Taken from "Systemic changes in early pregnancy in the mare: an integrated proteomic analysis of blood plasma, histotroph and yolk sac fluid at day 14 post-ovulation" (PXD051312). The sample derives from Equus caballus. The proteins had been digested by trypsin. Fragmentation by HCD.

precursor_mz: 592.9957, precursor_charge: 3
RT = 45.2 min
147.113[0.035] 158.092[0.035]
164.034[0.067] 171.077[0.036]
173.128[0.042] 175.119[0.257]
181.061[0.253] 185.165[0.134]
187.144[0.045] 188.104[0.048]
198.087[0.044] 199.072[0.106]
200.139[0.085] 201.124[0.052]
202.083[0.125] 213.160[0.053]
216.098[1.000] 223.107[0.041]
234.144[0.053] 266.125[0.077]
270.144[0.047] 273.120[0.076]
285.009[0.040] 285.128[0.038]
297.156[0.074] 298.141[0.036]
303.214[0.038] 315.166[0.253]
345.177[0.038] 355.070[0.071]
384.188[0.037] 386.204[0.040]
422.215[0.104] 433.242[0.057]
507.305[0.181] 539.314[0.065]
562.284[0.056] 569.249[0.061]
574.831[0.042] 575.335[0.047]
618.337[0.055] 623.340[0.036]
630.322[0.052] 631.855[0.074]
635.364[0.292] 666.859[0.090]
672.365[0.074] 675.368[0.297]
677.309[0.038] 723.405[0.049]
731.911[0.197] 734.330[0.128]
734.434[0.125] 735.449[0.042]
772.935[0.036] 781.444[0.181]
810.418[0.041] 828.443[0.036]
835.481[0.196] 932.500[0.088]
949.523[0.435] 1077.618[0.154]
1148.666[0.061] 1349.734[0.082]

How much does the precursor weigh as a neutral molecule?
Subtract 1.00728 from the m/z and multiply the result by 3: 1775.965 Da.

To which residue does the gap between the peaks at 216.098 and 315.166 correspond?
They sit 99.068 apart, and that matches valine (V) (residue mass 99.068).

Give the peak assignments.
175.12 y(1) +R; 303.21 y(2) +K; 507.31 y(4) +GF; 635.36 y(5) +Q; 734.43 y(6) +V; 835.48 y(7) +T; 949.52 y(8) +N; 1077.62 y(9) +K; 539.31 y(9)++; 1148.67 y(10) +A; 574.83 y(10)++; 631.86 y(11)++ +N; 1349.73 y(12) +S; 675.37 y(12)++; 731.91 y(13)++ +I; 781.44 y(14)++ +V; 216.10 b(2) +SQ; 315.17 b(3) +V; 158.09 y(1)-NH3; 618.34 y(5)-NH3; 932.50 y(8)-NH3; 623.34 y(11)-NH3++; 666.86 y(12)-NH3++; 723.41 y(13)-NH3++; 772.94 y(14)-NH3++; 198.09 b(2)-H2O; 199.07 b(2)-NH3; 297.16 b(3)-H2O; 298.14 b(3)-NH3; 188.10 a(2); 173.13 internal-IS-CO; 185.17 internal-VI-CO; 200.14 internal-AK; 201.12 internal-IS; 202.08 internal-SN; 213.16 internal-VI; 273.12 internal-SNA; 386.20 internal-ISNA; 575.34 y(10)++ iso1

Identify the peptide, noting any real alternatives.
{"SQVISNAKNTVQGFKR": "99%"}
Looks chimeric with: HQGVM(ox)VGMGQKDSYVGDEAQSK [z=4] - 147.11 y(1); 234.14 y(2); 266.13 b(2); 422.22 b(4); 433.24 y(4); 562.28 y(5); 569.25 b(5); 677.31 y(6); 734.33 y(7)